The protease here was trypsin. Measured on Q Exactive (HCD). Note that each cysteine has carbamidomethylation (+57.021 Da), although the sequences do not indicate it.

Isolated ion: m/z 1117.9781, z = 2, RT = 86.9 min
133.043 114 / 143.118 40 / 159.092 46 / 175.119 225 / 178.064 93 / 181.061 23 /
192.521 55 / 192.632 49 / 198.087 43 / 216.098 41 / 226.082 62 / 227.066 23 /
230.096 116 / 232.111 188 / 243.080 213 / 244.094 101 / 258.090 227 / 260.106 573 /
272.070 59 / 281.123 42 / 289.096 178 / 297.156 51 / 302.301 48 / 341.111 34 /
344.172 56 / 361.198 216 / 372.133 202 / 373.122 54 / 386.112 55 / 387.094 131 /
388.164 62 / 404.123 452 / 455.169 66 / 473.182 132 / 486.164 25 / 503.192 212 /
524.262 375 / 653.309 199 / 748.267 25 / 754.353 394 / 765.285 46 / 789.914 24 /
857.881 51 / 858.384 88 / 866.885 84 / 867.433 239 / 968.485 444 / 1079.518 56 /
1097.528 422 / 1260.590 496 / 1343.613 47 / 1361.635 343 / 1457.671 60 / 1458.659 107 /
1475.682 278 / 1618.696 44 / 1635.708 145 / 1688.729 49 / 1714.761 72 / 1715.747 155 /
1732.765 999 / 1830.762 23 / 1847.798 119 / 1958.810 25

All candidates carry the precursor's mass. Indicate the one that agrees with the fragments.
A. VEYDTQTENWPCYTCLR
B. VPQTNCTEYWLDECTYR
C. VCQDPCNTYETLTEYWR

C
Matching the b and y ions to the spectrum gives 1 for A, 1 for B and 18 for C.

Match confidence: 99%
Ion assignments: immonium C(cam) at 133.043 | immonium W at 159.092 | y1 at 175.119 | NT-H2O internal at 198.087 | NT internal at 216.098 | PC-CO internal at 230.096 | a2 at 232.111 | QD internal at 244.094 | PC internal at 258.090 | b2 at 260.106 | CQ internal at 289.096 | y2-NH3 at 344.172 | y2 at 361.198 | PCN internal at 372.133 | b3 at 388.164 | CQD internal at 404.123 | PCNT internal at 473.182 | b4-NH3 at 486.164 | b4 at 503.192 | y3 at 524.262 | y4 at 653.309 | y5 at 754.353 | PCNTYE internal at 765.285 | y13-H2O++ at 857.881 | y13-H2O++ isotope at 858.384 | y13++ at 866.885 | y6 at 867.433 | y7 at 968.485 | y8-H2O at 1079.518 | y8 at 1097.528 | y9 at 1260.590 | y10 at 1361.635 | y11-H2O at 1457.671 | y11-NH3 at 1458.659 | y11 at 1475.682 | y12-NH3 at 1618.696 | y12 at 1635.708 | y13-H2O at 1714.761 | y13-NH3 at 1715.747 | y13 at 1732.765 | y14-NH3 at 1830.762 | y14 at 1847.798 | y15-NH3 at 1958.810